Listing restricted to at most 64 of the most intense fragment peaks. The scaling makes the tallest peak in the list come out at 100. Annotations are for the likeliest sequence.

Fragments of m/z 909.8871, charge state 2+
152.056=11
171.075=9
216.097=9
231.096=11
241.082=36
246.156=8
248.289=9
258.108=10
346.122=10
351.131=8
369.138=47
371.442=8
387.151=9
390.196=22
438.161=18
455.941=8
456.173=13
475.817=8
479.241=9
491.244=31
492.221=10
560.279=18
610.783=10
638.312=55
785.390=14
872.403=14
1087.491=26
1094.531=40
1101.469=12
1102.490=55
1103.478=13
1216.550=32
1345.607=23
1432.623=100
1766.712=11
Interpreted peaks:
216.097 int QS
231.096 a_2
241.082 b_2-H2O
258.108 int EQ
346.122 int SEE
369.138 b_3-H2O
387.151 b_3
390.196 y_3
456.173 b_4-H2O
491.244 y_4
638.312 y_5
785.390 y_6
872.403 y_7
1087.491 y_9
1216.550 y_10
1345.607 y_11
1432.623 y_12
Peptide call: EEQSEENTSFFTNEK (prob. 99%)
Mods: none | Theoretical neutral mass: 1817.7592 Da | Explained intensity: 64% | Order taken from the database: E1-Q3, N7-T8, N13-K15

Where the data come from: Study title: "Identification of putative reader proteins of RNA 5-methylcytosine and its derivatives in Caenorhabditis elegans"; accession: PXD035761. Taxonomy: Caenorhabditis elegans. Whole-worm lysate pulldown with biotinylated modified RNA baits; TCEP reduction, iodoacetamide alkylation, Lys-C/trypsin digestion, C18 desalting; nano RP-LC (50 cm EASY-Spray C18, 4 h gradient) on Q Exactive, DDA top-15 HCD; MaxQuant, iBAQ. Sample conditions: material: whole worm lysate, RNA bait pulldown; time: gravid adult; medium: NGM plates with E. coli HB101. Proteins were digested with trypsin. The instrument was Q Exactive. Multiply charged fragments may be listed at their singly charged m/z, since the data were charge-deconvoluted.